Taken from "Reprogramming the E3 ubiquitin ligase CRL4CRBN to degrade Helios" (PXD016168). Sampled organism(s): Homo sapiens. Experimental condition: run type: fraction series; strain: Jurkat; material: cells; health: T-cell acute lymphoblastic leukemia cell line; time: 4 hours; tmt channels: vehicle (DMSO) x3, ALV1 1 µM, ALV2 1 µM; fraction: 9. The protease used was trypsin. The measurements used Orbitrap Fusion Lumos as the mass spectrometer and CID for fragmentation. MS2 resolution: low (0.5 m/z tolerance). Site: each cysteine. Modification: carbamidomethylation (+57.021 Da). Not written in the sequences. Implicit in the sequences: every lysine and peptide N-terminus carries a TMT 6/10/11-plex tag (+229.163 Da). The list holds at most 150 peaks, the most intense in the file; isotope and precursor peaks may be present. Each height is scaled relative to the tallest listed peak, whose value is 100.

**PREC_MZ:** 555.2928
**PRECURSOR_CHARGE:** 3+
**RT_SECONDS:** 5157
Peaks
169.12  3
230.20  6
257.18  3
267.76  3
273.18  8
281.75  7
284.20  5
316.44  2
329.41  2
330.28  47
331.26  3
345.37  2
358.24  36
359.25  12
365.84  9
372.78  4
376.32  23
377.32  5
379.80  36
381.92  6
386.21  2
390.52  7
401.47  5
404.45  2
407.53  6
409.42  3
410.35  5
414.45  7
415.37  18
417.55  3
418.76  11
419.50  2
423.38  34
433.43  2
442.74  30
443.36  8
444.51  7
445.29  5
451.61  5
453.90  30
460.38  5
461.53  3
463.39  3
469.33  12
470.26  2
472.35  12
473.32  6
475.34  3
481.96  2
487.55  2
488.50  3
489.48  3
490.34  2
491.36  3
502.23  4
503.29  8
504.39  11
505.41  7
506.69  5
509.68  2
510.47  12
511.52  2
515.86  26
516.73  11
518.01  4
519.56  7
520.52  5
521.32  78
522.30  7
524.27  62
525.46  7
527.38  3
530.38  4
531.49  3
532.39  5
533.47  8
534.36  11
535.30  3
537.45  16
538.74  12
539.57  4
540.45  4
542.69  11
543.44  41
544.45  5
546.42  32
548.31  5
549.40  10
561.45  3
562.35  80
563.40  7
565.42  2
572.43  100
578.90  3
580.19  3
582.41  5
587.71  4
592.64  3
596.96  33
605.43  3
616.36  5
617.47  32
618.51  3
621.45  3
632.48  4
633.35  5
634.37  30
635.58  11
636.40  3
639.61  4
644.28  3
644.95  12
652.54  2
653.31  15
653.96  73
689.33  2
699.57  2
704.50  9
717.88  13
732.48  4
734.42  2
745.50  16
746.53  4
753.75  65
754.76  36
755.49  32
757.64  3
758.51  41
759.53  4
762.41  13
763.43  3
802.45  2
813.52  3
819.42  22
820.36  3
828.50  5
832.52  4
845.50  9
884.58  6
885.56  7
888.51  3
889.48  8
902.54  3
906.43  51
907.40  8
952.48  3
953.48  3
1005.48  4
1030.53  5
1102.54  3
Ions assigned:
257.18	y2 +TH
358.24	y3 +T
521.32	y4 +Y
634.37	y5 +L
762.41	y6 +Q
819.42	y7 +G
906.43	y8 +S
453.90	y8(2+)
1005.48	y9 +V
1102.54	y10 +P
415.37	b2 +NA
562.35	b3 +F
758.51	b5 +PV
845.50	b6 +S
423.38	b6(2+)
902.54	b7 +G
1030.53	b8 +Q
515.86	b8(2+)
572.43	b9(2+) +L
653.96	b10(2+) +Y
704.50	b11(2+) +T
442.74	b7-18(2+)
644.95	b10-18(2+)
534.36	a3
549.40	parent-18(3+)
359.25	y3 M+1
522.30	y4 M+1
759.53	b5 M+1
763.43	y6 M+1
820.36	y7 M+1
907.40	y8 M+1
Suggested sequence: NAFPVSGQLYTTH
Est. probability: 99%
Next best: none
Modified residues: only the fixed ones
Chemical formula: C73[13C]4H115N18[15N]O22
Theoretical neutral mass: 1662.8569 Da
Share of listed intensity explained: 43%
Protein match: Golgi-specific brefeldin A-resistance guanine nucleotide exchange factor 1 (GBF1, Q92538)
Residues the ladder does not order: N1-A2, T12-H13